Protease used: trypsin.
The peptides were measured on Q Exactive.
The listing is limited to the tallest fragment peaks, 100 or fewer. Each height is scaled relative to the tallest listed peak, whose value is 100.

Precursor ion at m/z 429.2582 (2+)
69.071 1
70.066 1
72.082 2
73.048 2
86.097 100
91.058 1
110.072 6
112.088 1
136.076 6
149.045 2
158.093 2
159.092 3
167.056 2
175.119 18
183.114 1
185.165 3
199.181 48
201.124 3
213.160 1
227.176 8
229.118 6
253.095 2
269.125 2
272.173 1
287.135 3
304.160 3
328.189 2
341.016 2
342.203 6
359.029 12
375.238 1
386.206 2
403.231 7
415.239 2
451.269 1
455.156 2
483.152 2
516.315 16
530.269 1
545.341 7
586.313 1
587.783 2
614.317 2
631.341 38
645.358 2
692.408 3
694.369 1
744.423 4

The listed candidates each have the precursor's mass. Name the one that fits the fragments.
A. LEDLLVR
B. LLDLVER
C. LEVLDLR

Best fit: B
Tally of matched b and y ions: 2 for A, 8 for B and 5 for C.

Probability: 99%
What each peak is: {"V immonium": 72.082, "L/I immonium": 86.097, "R-NH3 immonium": 112.088, "y1-NH3": 158.093, "y1": 175.119, "int. LV-CO": 185.165, "a2": 199.181, "int. LD-CO": 201.124, "int. LV": 213.160, "b2": 227.176, "int. LD": 229.118, "y2-NH3": 287.135, "y2": 304.160, "int. DLV": 328.189, "b3": 342.203, "y3-NH3": 386.206, "y3": 403.231, "y4": 516.315, "y5-NH3": 614.317, "y5": 631.341, "y6": 744.423}